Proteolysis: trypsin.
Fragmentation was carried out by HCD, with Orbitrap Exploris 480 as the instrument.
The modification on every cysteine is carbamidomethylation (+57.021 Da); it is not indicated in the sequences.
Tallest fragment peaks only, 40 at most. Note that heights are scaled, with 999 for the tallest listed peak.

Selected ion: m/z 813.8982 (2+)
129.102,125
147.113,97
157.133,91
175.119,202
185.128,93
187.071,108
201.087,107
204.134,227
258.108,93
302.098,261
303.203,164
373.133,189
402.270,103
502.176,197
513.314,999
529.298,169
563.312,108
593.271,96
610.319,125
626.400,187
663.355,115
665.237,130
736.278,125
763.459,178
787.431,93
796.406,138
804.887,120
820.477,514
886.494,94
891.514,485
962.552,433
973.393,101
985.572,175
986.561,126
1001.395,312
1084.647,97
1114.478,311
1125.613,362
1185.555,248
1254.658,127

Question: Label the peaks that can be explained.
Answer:
ion	m/z
y1	175.119
y5	513.314
y6	626.400
y7	763.459
y8	820.477
y9	891.514
y10	962.552
y11	1125.613
y11(2+)	563.312
y12	1254.658
y13(2+)	663.355
b2	187.071
b3	302.098
b4	373.133
b5	502.176
b6	665.237
b7	736.278
b10	1001.395
b11	1114.478
a10	973.393
precursor-H2O(2+)	804.887
int(AI-CO)	157.133
int(AI)	185.128
int(AE)	201.087
int(ADA)	258.108

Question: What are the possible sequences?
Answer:
1. DADAEYAAGHIPGAIR (0.99)

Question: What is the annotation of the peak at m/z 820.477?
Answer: m/z 820.477 corresponds to y8, i.e. the last 8 residues (GHIPGAIR), charge 1+.

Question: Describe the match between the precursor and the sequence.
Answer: Referenced to the computed m/z of 813.8972, the error is +1.3 ppm.